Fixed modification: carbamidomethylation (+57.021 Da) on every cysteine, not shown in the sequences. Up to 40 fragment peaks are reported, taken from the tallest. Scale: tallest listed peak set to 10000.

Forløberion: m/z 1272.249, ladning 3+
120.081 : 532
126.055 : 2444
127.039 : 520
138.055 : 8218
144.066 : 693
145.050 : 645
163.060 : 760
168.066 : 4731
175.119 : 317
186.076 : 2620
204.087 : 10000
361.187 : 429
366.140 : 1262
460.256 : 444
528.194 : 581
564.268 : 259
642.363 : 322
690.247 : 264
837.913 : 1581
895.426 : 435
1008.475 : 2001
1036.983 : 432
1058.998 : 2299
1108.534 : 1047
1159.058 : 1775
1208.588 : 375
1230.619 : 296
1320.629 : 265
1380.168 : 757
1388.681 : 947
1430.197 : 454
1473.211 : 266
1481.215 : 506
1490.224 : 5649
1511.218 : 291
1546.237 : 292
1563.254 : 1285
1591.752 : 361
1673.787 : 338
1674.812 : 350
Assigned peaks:
| m/z | ion |
|---|---|
| 175.119 | y1 |
| 1674.812 | y14 |
| 837.913 | y14++ |
| 895.426 | y15++ |
| 1008.475 | y17++ |
| 1058.998 | y18++ |
| 1108.534 | y19++ |
| 1159.058 | y20++ |
| 1208.588 | y21++ |
| 361.187 | b3 |
| 460.256 | b4 |
| 642.363 | b6-H2O |
| 138.055 | oxonium HexNAc fragment |
| 144.066 | oxonium HexNAc fragment |
| 168.066 | oxonium HexNAc-2H2O |
| 186.076 | oxonium HexNAc-H2O |
| 204.087 | oxonium HexNAc |
| 366.140 | oxonium HexHexNAc |
| 528.194 | oxonium Hex2HexNAc |
| 1388.681 | Y0++ |
| 1490.224 | Y1++ |
| 1563.254 | Y1+Fuc++ |
| 1591.752 | Y2++ |
| 120.081 | immonium F |
Peptide candidates:
- FVNVTVTPEDQCRPNNVCTGVLTR plus an N-glycan of composition HexNAc2Hex3Fuc1 (+1038.375 Da), site not determined	0.90

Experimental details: The specimen is from Homo sapiens. Experimental condition: material: sputum. Proteolysis: trypsin. The mass spectrometer used for acquisition was Q Exactive HF.